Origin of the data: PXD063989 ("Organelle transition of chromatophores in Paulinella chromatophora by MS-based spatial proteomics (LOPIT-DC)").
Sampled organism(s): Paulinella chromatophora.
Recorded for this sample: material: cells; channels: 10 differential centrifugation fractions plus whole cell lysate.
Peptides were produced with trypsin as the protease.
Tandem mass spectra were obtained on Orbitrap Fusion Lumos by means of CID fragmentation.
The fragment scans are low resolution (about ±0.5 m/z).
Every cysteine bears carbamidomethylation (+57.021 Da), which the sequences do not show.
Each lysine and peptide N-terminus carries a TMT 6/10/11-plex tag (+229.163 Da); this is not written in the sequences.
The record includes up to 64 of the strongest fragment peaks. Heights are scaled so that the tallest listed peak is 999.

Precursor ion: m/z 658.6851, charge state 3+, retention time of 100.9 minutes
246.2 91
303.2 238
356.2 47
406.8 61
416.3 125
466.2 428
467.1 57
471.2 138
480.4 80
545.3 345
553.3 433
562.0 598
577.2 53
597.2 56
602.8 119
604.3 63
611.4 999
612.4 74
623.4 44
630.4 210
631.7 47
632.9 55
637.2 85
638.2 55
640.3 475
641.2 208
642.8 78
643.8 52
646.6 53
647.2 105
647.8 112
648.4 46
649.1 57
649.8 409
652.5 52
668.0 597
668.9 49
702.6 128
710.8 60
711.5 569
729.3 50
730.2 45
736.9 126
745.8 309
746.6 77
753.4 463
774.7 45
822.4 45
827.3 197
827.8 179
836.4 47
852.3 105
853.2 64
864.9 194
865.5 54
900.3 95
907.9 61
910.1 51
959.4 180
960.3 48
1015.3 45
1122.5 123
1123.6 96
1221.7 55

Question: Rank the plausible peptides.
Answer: EGLTVTEYVISSYGAR (prob. 99%)

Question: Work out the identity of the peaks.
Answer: {"y2": 246.2, "y3": 303.2, "b2": 416.3, "y4": 466.2, "y4 13C": 467.1, "b7(2+)": 480.4, "y5": 553.3, "b8(2+)": 562.0, "b9-18(2+) or b9-17(2+)": 602.8, "b9(2+)": 611.4, "b4": 630.4, "y6": 640.3, "y6 13C": 641.2, "b10(2+)": 668.0, "b11-18(2+)": 702.6, "b11(2+)": 711.5, "b5": 729.3, "b12-18(2+)": 745.8, "y7": 753.4, "b13(2+)": 836.4, "y8": 852.3, "y8 13C": 853.2, "b14(2+)": 864.9, "b15(2+)": 900.3, "b7": 959.4, "b7 13C": 960.3, "b8": 1122.5, "b8 13C": 1123.6, "b9": 1221.7}

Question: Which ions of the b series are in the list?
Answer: b2, b4, b5, b7, b8, b9, b10, b11, b13, b14 and b15.